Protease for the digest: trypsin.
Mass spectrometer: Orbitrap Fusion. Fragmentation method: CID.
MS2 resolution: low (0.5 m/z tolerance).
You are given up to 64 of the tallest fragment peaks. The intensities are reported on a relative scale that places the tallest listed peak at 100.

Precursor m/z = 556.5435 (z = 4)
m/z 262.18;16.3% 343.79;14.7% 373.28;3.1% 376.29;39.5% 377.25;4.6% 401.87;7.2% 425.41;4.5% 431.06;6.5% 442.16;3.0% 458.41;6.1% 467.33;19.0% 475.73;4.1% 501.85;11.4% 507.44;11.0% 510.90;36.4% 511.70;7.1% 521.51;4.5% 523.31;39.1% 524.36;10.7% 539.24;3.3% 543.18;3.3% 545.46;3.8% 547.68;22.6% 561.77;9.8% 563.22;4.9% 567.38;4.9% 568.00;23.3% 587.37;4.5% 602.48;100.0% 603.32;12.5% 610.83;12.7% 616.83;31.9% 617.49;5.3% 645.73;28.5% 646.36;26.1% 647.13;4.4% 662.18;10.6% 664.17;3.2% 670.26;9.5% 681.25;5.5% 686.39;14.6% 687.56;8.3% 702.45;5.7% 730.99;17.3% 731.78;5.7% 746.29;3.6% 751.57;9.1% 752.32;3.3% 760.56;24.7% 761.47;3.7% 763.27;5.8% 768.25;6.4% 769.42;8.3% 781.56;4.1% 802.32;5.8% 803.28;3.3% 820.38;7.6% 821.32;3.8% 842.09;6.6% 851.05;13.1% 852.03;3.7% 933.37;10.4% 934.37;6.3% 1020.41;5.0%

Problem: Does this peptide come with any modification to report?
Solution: Yep: a TMT 6/10/11-plex tag on K18.

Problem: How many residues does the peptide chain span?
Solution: 18 residues long.

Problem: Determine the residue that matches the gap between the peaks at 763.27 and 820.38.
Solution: A gap of 57.11 fits glycine (G), residue mass 57.02.

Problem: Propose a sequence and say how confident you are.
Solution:
  NTFAEVTGLSPGVTYYFK(+229.16) | 0.99

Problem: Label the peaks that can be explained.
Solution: 602.48 y8++; 376.29 y1; 523.31 y2; 510.90 b10++; 645.73 y9++; 760.56 b15-H2O++; 467.33 b9++; 730.99 y11++; 262.18 y2++; 343.79 y3++; 686.39 y3; 851.05 b16++; 501.85 b10-H2O++; 524.36 y2 M+1; 662.18 b6; 933.37 b9; 769.42 b15++; 687.56 y3 M+1; 820.38 b8; 934.37 b9 M+1; 763.27 b7; 802.32 b8-H2O; 702.45 y10++; 1020.41 b10; 563.22 b5; 377.25 y1 M+1; 781.56 y12++; 475.73 y5++; 821.32 b8 M+1; 746.29 b7-NH3

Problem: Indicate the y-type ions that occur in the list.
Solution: y1, y2, y3, y5, y8, y9, y10, y11 and y12.

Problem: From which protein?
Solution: Fibronectin (FN1, P02751), residues 959 to 976.

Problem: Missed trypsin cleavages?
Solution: Missed cleavages: none.

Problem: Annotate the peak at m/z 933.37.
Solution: m/z 933.37 is labelled b9, which refers to the first 9 residues (NTFAEVTGL), charge 1+.